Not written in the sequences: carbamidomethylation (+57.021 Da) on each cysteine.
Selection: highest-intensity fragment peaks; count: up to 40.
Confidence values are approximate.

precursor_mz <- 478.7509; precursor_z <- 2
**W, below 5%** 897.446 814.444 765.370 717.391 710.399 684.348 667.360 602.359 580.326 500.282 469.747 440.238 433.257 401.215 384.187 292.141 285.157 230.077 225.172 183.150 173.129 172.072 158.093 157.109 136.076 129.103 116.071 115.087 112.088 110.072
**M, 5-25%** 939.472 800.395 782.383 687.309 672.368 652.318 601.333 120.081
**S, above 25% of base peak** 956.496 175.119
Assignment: RLYFSDR (high)
Calculated mass: 955.4876 Da
Precursor error: -0.3 ppm
Intensity explained: 60%
Cleavages seen: 6 of 6
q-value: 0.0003
Protein: CFA20 domain-containing protein (Tb10.70.5560, Q38C25)
Taxon: Trypanosoma brucei
Order not fixed by the main ion series: none
Ion assignments:
112.088,imm. R-NH3
120.081,imm. F
136.076,imm. Y
157.109,y1-H2O
158.093,y1-NH3
175.119,y1
433.257,b3
469.747,p-H2O^2
580.326,b4
667.360,b5
687.309,y5
782.383,b6
800.395,y6
956.496,p

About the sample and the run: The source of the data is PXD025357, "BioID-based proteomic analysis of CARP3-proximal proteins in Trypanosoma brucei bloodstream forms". organism=Trypanosoma brucei. The study asks which proteins lie close to the flagellar tip protein CARP3, which is needed for social motility and tsetse fly salivary gland colonization in Trypanosoma brucei. Sample conditions: material: cells; time: bloodstream form. Digestion was done with trypsin. What were the spectra measured on? Q Exactive. Fragments with a clear isotope pattern were recalculated as singly charged ions.